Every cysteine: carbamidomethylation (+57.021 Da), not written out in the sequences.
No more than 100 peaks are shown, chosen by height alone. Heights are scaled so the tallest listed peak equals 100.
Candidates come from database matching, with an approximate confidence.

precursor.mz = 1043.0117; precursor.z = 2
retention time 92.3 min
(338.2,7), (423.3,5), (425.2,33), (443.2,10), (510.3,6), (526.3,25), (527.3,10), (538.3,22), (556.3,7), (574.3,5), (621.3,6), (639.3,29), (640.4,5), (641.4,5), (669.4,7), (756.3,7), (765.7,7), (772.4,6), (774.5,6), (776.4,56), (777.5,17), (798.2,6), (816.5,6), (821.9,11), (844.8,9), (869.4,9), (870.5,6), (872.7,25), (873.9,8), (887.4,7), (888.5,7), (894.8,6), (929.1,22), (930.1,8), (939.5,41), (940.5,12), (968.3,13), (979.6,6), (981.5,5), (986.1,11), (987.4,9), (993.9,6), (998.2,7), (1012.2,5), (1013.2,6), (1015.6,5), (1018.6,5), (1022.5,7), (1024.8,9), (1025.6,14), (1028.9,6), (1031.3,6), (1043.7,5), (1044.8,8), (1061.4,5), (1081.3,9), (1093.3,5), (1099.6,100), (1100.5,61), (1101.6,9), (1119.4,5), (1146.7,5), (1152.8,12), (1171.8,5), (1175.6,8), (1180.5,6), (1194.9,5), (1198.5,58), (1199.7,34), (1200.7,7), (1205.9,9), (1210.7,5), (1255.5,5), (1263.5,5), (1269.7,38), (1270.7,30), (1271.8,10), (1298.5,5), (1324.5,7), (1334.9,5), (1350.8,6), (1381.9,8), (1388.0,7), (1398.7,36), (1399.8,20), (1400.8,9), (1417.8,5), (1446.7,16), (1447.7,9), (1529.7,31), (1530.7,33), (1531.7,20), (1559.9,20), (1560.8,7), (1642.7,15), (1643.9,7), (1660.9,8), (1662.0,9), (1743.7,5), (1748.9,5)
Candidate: DLLTIMEAVCYHLTSYR (high)
Monoisotopic mass: 2084.0071 Da; Error: +0.8 ppm; Bonds covered: 14 of 16; Measured neutral mass: 2084.009 Da; Order not fixed by the main ion series: D1-L2, Y16-R17
Annotation:
- 1099.6: y_8
- 1100.5: y_8 13C
- 1198.5: y_9
- 776.4: y_6
- 939.5: y_7
- 1269.7: y_10
- 1398.7: y_11
- 1199.7: y_9 13C
- 1530.7: y_12 13C
- 425.2: y_3
- 1529.7: y_12
- 1270.7: y_10 13C
- 639.3: y_5
- 526.3: y_4
- 872.7: y_14^2
- 538.3: b_5-H2O
- 929.1: y_15^2
- 1399.8: y_11 13C
- 1559.9: b_13
- 777.5: y_6 13C
- 1446.7: b_12
- 1642.7: y_13 or b_14-H2O
- 940.5: y_7 13C
- 821.9: y_13^2 or b_14-H2O^2
- 527.3: y_4 13C
- 443.2: b_4
- 1447.7: b_12 13C
- 1662.0: b_14 13C
- 869.4: b_8-H2O
- 1660.9: b_14
- 887.4: b_8
- 556.3: b_5
- 669.4: b_6-H2O
- 1560.8: b_13 13C
- 338.2: y_2
- 870.5: b_8-H2O 13C
- 1180.5: y_9-H2O
- 621.3: y_5-H2O
- 816.5: b_7
- 640.4: y_5 13C
- 1146.7: b_10

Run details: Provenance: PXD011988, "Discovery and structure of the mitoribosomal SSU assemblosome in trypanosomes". This sample is of Trypanosoma brucei brucei TREU927 origin. Digestion protease: trypsin. MS instrument: LTQ Orbitrap Elite. Fragment tolerance: 0.5 m/z.